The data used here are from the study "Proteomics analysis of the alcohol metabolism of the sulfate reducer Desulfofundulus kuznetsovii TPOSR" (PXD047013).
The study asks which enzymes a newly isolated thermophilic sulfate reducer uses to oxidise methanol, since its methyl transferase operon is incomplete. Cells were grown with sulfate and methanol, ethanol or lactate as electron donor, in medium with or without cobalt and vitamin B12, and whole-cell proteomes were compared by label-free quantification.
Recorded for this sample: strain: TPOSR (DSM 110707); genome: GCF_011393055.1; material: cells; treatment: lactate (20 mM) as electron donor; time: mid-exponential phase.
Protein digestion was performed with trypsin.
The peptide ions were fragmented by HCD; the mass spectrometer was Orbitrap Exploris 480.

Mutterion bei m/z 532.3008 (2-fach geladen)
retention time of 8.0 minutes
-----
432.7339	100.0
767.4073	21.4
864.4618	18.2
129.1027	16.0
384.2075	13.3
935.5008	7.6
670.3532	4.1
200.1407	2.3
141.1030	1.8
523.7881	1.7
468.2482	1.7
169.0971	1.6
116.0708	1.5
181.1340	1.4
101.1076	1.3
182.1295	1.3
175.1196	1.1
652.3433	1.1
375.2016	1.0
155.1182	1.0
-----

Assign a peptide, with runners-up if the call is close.
1) KAPPTERPAP (0.99)

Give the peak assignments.
432.7339 (y8++) | 767.4073 (y7+) | 864.4618 (y8+) | 384.2075 (y7++) | 935.5008 (y9+) | 670.3532 (y6+) | 200.1407 (b2+) | 523.7881 (prec-NH3++) | 468.2482 (y9++) | 169.0971 (y2-H2O+) | 116.0708 (y1+) | 101.1076 (a1+) | 182.1295 (b2-H2O+) | 652.3433 (y6-H2O+) | 375.2016 (y7-H2O++)

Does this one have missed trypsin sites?
The sequence shows 1: after K1.